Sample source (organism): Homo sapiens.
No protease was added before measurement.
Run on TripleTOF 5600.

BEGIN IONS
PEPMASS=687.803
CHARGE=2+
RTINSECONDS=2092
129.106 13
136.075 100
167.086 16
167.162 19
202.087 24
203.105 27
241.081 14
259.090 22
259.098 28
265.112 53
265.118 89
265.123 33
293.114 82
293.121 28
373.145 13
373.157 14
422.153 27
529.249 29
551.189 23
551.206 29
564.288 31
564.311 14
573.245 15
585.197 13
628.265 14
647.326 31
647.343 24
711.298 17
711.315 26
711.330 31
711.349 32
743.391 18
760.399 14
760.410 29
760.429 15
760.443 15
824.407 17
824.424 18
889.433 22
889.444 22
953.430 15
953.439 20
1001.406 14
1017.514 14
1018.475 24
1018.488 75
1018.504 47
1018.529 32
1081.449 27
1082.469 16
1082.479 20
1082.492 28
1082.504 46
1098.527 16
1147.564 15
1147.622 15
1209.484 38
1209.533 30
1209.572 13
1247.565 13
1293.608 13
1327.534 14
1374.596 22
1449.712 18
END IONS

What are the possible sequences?
YEEEIM(ox)RNQF, 0.99

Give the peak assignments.
* 136.075 = immonium Y
* 265.118 = a2
* 293.114 = b2
* 422.153 = b3
* 551.206 = b4
* 564.288 = y4
* 647.326 = y5-CH4SO
* 711.330 = y5
* 760.410 = y6-CH4SO
* 824.407 = y6
* 953.439 = y7
* 1018.488 = y8-CH4SO
* 1081.449 = b8
* 1082.492 = y8
* 1209.533 = b9
* 1374.596 = p

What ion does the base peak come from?
The annotation at m/z 136.075 is immonium Y, which stands for the immonium ion of tyrosine.

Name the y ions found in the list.
y4, y5, y6, y7 and y8.

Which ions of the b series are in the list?
b2, b3, b4, b8 and b9.